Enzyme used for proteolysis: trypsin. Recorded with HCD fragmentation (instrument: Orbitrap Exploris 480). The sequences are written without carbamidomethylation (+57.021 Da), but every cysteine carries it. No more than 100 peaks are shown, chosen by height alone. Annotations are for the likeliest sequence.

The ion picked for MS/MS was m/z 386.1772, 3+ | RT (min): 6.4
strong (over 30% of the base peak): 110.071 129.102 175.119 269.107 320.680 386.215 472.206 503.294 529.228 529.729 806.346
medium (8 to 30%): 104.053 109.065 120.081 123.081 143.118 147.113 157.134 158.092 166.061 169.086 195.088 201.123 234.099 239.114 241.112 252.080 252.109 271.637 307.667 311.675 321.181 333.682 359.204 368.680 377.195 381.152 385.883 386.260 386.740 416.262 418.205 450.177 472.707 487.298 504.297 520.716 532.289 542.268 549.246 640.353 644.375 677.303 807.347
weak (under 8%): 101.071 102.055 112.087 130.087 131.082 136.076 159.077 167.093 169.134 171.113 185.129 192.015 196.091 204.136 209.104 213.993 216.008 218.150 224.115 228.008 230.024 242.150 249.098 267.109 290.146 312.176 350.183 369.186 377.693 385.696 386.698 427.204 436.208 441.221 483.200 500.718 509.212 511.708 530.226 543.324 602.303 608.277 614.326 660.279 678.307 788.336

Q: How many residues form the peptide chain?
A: It contains 10 residues.

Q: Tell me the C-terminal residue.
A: Arginine (R).

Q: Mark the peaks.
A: 101.071 -> imm(Q), 102.055 -> imm(E), 110.071 -> imm(H), 112.087 -> imm(R-NH3), 129.102 -> a2, 158.092 -> y1-NH3, 175.119 -> y1, 252.109 -> int. GGH, 290.146 -> y2, 381.152 -> int. GGHE, 450.177 -> y3, 472.206 -> y7++, 472.707 -> y7++ isotope, 500.718 -> y8++, 520.716 -> y9-NH3++, 529.228 -> y9++, 529.729 -> y9++ isotope, 530.226 -> y9++ 2nd isotope, 549.246 -> y4, 608.277 -> b6, 660.279 -> y5-NH3, 677.303 -> y5, 678.307 -> y5 isotope, 788.336 -> y6-H2O, 806.346 -> y6, 807.347 -> y6 isotope

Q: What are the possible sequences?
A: VGGHEQVCDR (confidence 99%)